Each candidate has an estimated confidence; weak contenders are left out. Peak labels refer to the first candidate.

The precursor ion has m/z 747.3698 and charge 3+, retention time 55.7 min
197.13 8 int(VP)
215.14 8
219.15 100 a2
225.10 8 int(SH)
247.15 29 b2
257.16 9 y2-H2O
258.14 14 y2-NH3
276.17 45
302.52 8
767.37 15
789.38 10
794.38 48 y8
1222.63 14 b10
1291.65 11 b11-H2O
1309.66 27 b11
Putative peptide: FVPFREDLFASHGGGYNAQK, probability 60%
Observed mass: 2239.088 Da

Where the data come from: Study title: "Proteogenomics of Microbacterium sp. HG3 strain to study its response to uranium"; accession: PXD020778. Sample source (organism): Microbacterium sp. Sample details: strain: HG3. enzyme=trypsin. The mass spectrometer was Q Exactive HF.